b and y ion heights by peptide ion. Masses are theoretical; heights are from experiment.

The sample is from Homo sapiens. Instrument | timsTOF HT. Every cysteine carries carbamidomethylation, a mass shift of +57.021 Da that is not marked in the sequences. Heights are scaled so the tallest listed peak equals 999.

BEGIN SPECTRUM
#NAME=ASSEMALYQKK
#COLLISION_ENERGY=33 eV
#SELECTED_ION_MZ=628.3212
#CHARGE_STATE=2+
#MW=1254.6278
375.151 : 563 b4
577.229 : 302 b6
679.414 : 999 y5
750.451 : 409 y6
1010.534 : 523 y8
END SPECTRUM

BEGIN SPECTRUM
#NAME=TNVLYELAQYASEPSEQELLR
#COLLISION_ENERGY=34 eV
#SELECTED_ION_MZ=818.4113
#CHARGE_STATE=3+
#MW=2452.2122
315.166 : 359 b3
428.250 : 487 b4
486.261 : 800 y8^2+
530.330 : 205 y4
550.783 : 506 y9^2+
591.314 : 999 b5
658.388 : 199 y5
711.349 : 250 y12^2+
720.356 : 391 b6
775.378 : 371 y13^2+
787.431 : 327 y6
833.440 : 538 b7
874.463 : 378 y7
904.477 : 519 b8
971.516 : 852 y8
1032.536 : 346 b9
1100.558 : 506 y9
1187.590 : 340 y10
1195.599 : 340 b10
1258.627 : 403 y11
1266.636 : 295 b11
END SPECTRUM

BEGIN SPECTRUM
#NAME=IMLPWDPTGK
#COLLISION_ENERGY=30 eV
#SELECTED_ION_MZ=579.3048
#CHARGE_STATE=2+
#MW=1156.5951
245.132 : 974 b2
358.216 : 798 b3
517.262 : 378 y5
703.341 : 999 y6
800.394 : 680 y7
913.478 : 227 y8
1044.518 : 403 y9
END SPECTRUM

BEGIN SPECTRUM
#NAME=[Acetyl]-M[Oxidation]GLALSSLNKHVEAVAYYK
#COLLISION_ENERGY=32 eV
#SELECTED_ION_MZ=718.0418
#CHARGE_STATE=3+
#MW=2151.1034
360.159 : 411 b3
544.277 : 696 y4
717.891 : 506 y12^2+
861.465 : 999 y15^2+
896.983 : 411 y16^2+
END SPECTRUM

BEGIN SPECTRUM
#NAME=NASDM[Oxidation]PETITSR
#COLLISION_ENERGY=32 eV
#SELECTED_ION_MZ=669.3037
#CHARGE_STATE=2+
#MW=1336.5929
363.199 : 999 y3
476.283 : 768 y4
535.182 : 557 b5
577.330 : 960 y5
761.277 : 480 b7
803.426 : 509 y7
950.461 : 826 y8
1065.488 : 692 y9
1152.520 : 442 y10
END SPECTRUM

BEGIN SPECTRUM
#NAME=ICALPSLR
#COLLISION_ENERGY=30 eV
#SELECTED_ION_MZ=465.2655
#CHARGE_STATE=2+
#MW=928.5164
274.122 : 151 b2
288.203 : 303 y2
345.159 : 212 b3
375.235 : 143 y3
472.288 : 742 y4
585.372 : 431 y5
656.409 : 999 y6
816.440 : 485 y7
END SPECTRUM

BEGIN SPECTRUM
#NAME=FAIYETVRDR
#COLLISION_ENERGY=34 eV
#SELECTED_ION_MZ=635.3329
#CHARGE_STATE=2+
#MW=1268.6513
219.113 : 566 b2
332.197 : 866 b3
446.247 : 380 y3
495.260 : 813 b4
624.303 : 796 b5
646.363 : 530 y5
725.350 : 530 b6
775.406 : 822 y6
938.469 : 999 y7
980.520 : 442 b8
1051.553 : 469 y8
1095.547 : 919 b9
1122.590 : 292 y9
END SPECTRUM

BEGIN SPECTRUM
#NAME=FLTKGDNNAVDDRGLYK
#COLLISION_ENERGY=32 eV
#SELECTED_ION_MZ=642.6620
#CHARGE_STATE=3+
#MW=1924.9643
261.160 : 999 b2
310.176 : 578 y2
362.207 : 727 b3
376.208 : 639 y6^2+
433.722 : 849 y7^2+
445.722 : 374 b8^2+
481.241 : 693 b9^2+
547.324 : 510 b5
632.818 : 849 y11^2+
718.842 : 449 y13^2+
723.852 : 911 b13^2+
751.410 : 380 y6
776.394 : 326 b7
782.889 : 877 y14^2+
833.413 : 510 y15^2+
866.437 : 442 y7
889.955 : 836 y16^2+
890.437 : 510 b8
965.505 : 299 y8
1036.542 : 924 y9
1290.596 : 741 b12
END SPECTRUM

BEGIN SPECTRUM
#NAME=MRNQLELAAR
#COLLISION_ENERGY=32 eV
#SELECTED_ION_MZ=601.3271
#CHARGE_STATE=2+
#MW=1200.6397
288.149 : 999 b2
317.193 : 460 y3
430.277 : 519 y4
530.250 : 717 b4
559.320 : 414 y5
643.334 : 177 b5
672.404 : 427 y6
772.377 : 322 b6
885.461 : 480 b7
914.505 : 605 y8
956.498 : 230 b8
1027.535 : 880 b9
END SPECTRUM

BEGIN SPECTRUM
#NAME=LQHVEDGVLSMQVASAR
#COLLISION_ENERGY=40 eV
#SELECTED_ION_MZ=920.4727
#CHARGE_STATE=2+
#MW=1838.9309
333.188 : 906 y3
404.225 : 999 y4
478.277 : 555 b4
607.320 : 444 b5
722.347 : 574 b6
878.437 : 694 b8
991.521 : 426 b9
1233.626 : 351 y12
1337.652 : 527 b12
END SPECTRUM

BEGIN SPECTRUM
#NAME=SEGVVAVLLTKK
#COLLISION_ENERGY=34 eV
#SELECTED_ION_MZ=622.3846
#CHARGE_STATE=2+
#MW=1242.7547
274.103 : 999 b3
373.172 : 363 b4
376.255 : 352 y3
472.240 : 899 b5
489.340 : 431 y4
602.424 : 494 y5
642.346 : 857 b7
701.492 : 237 y6
755.430 : 331 b8
772.529 : 720 y7
871.598 : 247 y8
1027.687 : 168 y10
END SPECTRUM

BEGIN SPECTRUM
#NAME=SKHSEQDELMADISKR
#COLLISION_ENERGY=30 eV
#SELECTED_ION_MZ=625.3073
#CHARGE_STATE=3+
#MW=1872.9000
303.214 : 436 y2
390.246 : 669 y3
406.680 : 999 b7^2+
467.263 : 380 y8^2+
471.202 : 796 b8^2+
527.744 : 659 b9^2+
531.784 : 360 y9^2+
569.268 : 446 b5
618.357 : 456 y5
628.782 : 451 b11^2+
653.327 : 786 y11^2+
686.296 : 492 b12^2+
689.394 : 669 y6
761.364 : 497 y13^2+
812.353 : 558 b7
820.435 : 507 y7
829.894 : 350 y14^2+
933.519 : 441 y8
941.396 : 390 b8
1054.480 : 330 b9
1062.561 : 264 y9
END SPECTRUM